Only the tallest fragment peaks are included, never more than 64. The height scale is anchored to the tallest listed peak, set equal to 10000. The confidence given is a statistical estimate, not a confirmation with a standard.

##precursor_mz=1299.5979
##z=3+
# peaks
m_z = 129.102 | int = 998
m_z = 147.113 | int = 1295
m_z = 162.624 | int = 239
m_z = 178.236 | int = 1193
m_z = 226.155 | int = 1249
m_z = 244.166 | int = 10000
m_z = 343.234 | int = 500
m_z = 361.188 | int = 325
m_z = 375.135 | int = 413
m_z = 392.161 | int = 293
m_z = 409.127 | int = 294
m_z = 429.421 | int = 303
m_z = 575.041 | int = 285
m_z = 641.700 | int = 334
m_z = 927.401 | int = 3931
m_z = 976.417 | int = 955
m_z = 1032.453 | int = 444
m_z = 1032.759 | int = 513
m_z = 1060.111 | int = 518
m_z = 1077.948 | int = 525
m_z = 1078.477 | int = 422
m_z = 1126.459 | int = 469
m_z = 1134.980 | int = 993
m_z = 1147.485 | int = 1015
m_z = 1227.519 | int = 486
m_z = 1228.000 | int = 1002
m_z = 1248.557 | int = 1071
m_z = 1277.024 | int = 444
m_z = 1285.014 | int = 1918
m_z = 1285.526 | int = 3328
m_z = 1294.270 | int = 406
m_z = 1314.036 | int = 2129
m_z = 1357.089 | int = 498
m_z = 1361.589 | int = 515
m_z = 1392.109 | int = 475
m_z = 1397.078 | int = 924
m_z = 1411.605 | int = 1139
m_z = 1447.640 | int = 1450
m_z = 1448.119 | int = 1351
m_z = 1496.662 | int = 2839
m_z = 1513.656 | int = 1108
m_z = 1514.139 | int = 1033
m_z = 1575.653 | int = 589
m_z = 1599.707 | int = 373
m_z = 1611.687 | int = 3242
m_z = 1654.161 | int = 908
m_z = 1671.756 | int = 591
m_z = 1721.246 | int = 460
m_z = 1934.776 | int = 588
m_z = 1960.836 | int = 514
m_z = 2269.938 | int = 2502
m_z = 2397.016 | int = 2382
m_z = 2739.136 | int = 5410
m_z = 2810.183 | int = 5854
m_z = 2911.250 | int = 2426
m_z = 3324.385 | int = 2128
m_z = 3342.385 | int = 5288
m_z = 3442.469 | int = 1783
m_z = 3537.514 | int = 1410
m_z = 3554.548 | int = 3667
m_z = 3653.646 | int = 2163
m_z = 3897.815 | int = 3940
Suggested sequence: DMQQGGGPRPPPYDDNYAGHDQGN[+0.9840]GLATNSTEVLVPK [55%] / DMQQGGGPRPPPYDDN[+0.9840]YAGHDQGNGLATNSTEVLVPK [25%]
Taxon: Trichoplusia ni
Explained peaks (first sequence): y1-H2O (129.102), y1 (147.113), y2-H2O (226.155), y2 (244.166), y3 (343.234), b3 (375.135), b9 (927.401), b21-NH3²⁺ (1126.459), b21²⁺ (1134.980), b23²⁺ (1227.519), b24²⁺ (1285.014), b24²⁺ isotope (1285.526), b26-NH3²⁺ (1361.589), b27-NH3²⁺ (1397.078), b14 (1496.662), b15 (1611.687), b33²⁺ (1721.246), b22 (2397.016), b26 (2739.136), b27 (2810.183), b28 (2911.250), b32-H2O (3324.385), b32 (3342.385), b34-NH3 (3537.514), b34 (3554.548), b35 (3653.646)

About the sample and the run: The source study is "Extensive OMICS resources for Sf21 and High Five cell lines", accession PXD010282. Species listed for the study: Spodoptera frugiperda and Trichoplusia ni. Sample details: strain: High Five; material: cells; extract: tryptic peptides, high pH reversed-phase prefractionated; method: MaxQuant Andromeda peak list, HCD FTMS. Enzyme: trypsin. Multiply charged fragments may be listed at their singly charged m/z, since the data were charge-deconvoluted.